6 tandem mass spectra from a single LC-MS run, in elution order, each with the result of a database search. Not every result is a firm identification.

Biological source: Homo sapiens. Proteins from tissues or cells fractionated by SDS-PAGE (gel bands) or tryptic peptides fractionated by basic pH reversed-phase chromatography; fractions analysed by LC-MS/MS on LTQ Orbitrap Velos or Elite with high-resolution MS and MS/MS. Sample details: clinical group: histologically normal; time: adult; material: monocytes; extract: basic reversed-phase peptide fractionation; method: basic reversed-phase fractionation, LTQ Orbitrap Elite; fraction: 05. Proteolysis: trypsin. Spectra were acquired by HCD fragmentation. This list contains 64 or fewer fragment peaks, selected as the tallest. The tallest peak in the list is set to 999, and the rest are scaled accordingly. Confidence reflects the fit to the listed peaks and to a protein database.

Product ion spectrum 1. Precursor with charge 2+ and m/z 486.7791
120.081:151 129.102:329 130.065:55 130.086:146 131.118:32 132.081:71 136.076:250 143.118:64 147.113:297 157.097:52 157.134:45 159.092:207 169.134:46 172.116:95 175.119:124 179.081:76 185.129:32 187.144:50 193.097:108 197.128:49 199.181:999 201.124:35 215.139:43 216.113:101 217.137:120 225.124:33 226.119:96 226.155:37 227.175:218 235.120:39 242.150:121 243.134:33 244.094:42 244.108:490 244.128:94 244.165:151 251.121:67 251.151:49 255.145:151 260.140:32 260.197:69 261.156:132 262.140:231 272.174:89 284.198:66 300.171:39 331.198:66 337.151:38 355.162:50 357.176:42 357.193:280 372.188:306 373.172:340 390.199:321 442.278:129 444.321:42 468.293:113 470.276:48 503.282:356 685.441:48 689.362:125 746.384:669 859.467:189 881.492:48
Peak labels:
y(1)+ 147.113
y(2)+ 262.140
y(3)+ 390.199
y(4)+ 503.282
y(5)+ 689.362
y(6)+ 746.384
y(7)+ 859.467
b(2)+ 227.175
b(3)+ 284.198
b(4)+ 470.276
y(1)-H2O+ 129.102
y(1)-NH3+ 130.086
y(2)-H2O+ 244.128
y(3)-H2O+ 372.188
y(3)-NH3+ 373.172
a(2)+ 199.181
a(4)+ 442.278
int(GW-CO) 216.113
int(IQ) 242.150
int(QN(deam)) 244.094
int(GW) 244.108
int(WI-CO) 272.174
int(WI) 300.171
int(IQN(deam)) 357.176
int(LGW) 357.193
imm(W) 159.092
Candidate peptides:
* LLGWIQN(deam)K (moderate)
* LLGWIQ(deam)NK (very weak)
The doubt is over which residue is modified.

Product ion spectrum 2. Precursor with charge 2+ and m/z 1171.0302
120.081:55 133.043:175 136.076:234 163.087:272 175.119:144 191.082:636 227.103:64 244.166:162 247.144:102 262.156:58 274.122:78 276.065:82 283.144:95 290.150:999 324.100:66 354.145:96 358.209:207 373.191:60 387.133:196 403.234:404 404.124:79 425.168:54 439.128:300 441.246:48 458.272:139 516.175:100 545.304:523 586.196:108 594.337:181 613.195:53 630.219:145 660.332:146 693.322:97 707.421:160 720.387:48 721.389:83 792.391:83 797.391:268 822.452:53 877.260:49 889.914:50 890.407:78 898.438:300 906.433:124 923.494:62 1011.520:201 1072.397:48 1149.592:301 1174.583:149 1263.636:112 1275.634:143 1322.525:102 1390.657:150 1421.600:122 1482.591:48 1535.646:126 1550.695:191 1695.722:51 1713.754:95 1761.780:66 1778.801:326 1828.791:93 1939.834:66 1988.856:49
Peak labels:
y(2)+ 244.166
y(3)+ 358.209
y(5)+ 594.337
y(6)+ 707.421
y(7)+ 822.452
y(8)+ 923.494
y(10)+ 1149.592
y(11)+ 1263.636
y(15)+ 1778.801
b(1)+ 191.082
b(2)+ 290.150
b(3)+ 403.234
y(15)-NH3+ 1761.780
a(1)+ 163.087
a(2)+ 262.156
int(PE) 227.103
int(LC(cam)) 274.122
int(VLC(cam)) 373.191
int(C(cam)PE) 387.133
int(C(cam)EN) 404.124
int(PEC(cam)E) 516.175
int(PEC(cam)EN) 630.219
int(PETDLH) 693.322
imm(F) 120.081
imm(C(cam)) 133.043
Candidate peptides:
* (carb)-FVLC(cam)PEC(cam)ENPETDLHVNPK (very strong)

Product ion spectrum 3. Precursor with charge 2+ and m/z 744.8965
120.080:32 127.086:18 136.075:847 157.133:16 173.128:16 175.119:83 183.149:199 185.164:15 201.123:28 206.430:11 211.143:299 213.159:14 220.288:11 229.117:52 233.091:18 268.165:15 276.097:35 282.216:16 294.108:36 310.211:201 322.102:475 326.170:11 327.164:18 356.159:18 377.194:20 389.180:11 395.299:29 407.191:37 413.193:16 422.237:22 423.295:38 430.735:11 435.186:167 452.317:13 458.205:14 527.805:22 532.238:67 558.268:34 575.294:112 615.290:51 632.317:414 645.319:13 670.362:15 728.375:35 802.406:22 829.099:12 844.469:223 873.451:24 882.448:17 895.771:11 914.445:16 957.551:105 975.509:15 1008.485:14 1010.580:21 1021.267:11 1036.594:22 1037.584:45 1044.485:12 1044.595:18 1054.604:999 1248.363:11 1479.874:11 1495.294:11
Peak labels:
y(1)+ 175.119
y(3)+ 377.194
y(5)+ 575.294
y(6)+ 632.317
y(8)+ 844.469
y(9)+ 957.551
y(10)+ 1054.604
y(10)++ 527.805
b(2)+ 322.102
b(3)+ 435.186
b(4)+ 532.238
b(5)+ 645.319
y(5)-NH3+ 558.268
y(6)-NH3+ 615.290
y(7)-NH3+ 728.375
y(10)-H2O+ 1036.594
y(10)-NH3+ 1037.584
a(2)+ 294.108
a(3)+ 407.191
int(LP-CO) 183.149
int(LV-CO) 185.164
int(LP) 211.143
int(LV) 213.159
int(LGP) 268.165
int(PLV) 310.211
int(GPTA) 327.164
int(LPLV) 423.295
imm(Y) 136.075
Candidate peptides:
* (carb)-DYLPLVLGPTAMR (very strong)

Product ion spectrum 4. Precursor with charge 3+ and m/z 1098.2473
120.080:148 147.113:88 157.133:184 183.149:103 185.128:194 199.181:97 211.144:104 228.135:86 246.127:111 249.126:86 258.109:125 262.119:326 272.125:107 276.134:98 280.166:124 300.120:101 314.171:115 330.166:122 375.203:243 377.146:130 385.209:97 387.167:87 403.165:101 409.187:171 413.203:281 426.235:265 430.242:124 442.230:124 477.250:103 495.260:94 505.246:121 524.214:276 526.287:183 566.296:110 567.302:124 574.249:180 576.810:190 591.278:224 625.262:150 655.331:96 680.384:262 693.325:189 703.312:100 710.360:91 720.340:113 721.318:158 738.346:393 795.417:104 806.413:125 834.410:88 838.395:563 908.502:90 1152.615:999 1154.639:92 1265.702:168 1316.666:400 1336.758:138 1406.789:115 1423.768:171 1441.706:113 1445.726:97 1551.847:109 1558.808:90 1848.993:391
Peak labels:
y(4)+ 430.242
y(5)+ 567.302
y(6)+ 680.384
y(7)+ 795.417
y(8)+ 908.502
y(10)+ 1152.615
y(10)++ 576.810
y(11)+ 1265.702
y(13)+ 1423.768
y(14)+ 1551.847
y(17)+ 1848.993
b(2)+ 185.128
b(3)+ 314.171
b(4)+ 442.230
a(2)+ 157.133
int(N(deam)GV) 272.125
int(N(deam)GVL) 385.209
int(PSLQ) 426.235
imm(F) 120.080
Candidate peptides:
* AIEQFQTEN(deam)GVLLPSLQSALPFLDLHGTPR (moderate)
* AIEQFQ(deam)TENGVLLPSLQSALPFLDLHGTPR (very weak)
The doubt is over which residue is modified.

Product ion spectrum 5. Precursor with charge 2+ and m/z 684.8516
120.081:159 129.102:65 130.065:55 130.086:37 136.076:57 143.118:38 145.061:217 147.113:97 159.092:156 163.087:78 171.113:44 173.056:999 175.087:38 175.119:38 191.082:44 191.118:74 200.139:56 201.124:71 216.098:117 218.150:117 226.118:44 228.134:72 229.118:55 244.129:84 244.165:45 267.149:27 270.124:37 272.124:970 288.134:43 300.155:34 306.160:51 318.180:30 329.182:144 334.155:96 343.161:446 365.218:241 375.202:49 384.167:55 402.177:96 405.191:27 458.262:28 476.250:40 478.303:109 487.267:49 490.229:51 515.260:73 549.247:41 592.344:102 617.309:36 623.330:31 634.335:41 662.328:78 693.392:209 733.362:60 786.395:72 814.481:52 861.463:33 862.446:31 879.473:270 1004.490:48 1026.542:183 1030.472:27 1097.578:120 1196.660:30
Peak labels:
y(1)+ 147.113
y(2)+ 218.150
y(3)+ 365.218
y(4)+ 478.303
y(5)+ 592.344
y(6)+ 693.392
y(7)+ 879.473
y(8)+ 1026.542
y(9)+ 1097.578
b(1)+ 173.056
b(2)+ 272.124
b(3)+ 343.161
b(4)+ 490.229
b(8)+ 1004.490
y(1)-H2O+ 129.102
y(1)-NH3+ 130.086
y(2)-H2O+ 200.139
y(2)-NH3+ 201.124
y(7)-H2O+ 861.463
y(7)-NH3+ 862.446
a(1)+ 145.061
a(2)+ 244.129
int(VA-CO) 143.118
int(VA) 171.113
int(TN) 216.098
int(NL) 228.134
int(WT-H2O) 270.124
int(WT) 288.134
int(FW-CO) 306.160
int(VAF) 318.180
int(TNL) 329.182
int(FW) 334.155
int(NLF) 375.202
int(WTN-H2O) 384.167
int(WTN) 402.177
int(AFW) 405.191
int(TNLF) 476.250
int(WTNL) 515.260
int(FWTN) 549.247
imm(F) 120.081
imm(W) 159.092
Candidate peptides:
* (carb)-EVAFWTNLFAK (very strong)

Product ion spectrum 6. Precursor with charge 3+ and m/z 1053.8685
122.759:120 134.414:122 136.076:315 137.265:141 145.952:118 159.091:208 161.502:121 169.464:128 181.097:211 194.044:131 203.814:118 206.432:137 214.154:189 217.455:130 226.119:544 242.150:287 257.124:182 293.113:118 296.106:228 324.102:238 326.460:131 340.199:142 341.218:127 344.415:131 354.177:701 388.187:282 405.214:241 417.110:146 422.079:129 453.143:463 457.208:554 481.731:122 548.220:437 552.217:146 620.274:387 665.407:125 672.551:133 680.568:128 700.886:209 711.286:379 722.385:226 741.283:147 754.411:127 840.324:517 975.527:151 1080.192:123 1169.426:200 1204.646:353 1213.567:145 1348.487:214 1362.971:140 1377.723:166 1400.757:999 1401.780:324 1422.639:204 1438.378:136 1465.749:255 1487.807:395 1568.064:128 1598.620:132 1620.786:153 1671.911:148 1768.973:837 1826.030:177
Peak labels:
y(8)+ 975.527
y(10)+ 1204.646
y(12)+ 1400.757
y(12)++ 700.886
y(13)+ 1487.807
y(15)+ 1671.911
y(16)+ 1768.973
b(3)+ 388.187
b(4)+ 548.220
b(5)+ 711.286
b(6)+ 840.324
y(24)-H2O++ 1377.723
int(PQQ) 354.177
int(C(cam)YE) 453.143
int(C(cam)YEV) 552.217
imm(Y) 136.076
Candidate peptides:
* (pyro)-QLYC(cam)YEVVPQQPALSPVTQC(cam)VLESVLR (strong)